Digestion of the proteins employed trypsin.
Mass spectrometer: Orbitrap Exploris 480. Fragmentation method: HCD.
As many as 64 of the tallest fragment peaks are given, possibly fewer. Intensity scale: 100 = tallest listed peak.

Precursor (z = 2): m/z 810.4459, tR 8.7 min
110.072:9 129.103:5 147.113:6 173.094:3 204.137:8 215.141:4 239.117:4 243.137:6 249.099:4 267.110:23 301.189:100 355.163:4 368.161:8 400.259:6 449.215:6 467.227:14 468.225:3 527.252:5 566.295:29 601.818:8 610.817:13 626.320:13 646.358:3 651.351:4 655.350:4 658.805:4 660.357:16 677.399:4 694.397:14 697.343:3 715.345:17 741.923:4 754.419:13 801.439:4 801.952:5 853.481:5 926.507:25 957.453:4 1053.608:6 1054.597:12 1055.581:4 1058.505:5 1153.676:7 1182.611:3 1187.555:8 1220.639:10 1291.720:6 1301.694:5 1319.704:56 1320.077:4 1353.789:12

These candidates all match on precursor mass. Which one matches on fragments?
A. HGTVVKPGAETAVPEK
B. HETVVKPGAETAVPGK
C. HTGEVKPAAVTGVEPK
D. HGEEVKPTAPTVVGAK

Select B (HETVVKPGAETAVPGK).

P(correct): 99%
Fragment ions:
- imm H, 110.072
- y1-H2O, 129.103
- y1, 147.113
- internal TA, 173.094
- y2, 204.137
- a2, 239.117
- b2-H2O, 249.099
- b2, 267.110
- y3, 301.189
- internal PGAE, 355.163
- b3, 368.161
- y4, 400.259
- b4-H2O, 449.215
- b4, 467.227
- internal PGAETA, 527.252
- b5, 566.295
- b12-H2O++, 601.818
- b12++, 610.817
- b13-H2O++, 651.351
- b13++, 660.357
- y14++, 677.399
- b6, 694.397
- y15++, 741.923
- y8-H2O, 754.419
- precursor-H2O++, 801.439
- y10, 926.507
- y11, 1054.597
- y12, 1153.676
- b12, 1220.639
- a13, 1291.720
- b13-H2O, 1301.694
- b13, 1319.704
- y14, 1353.789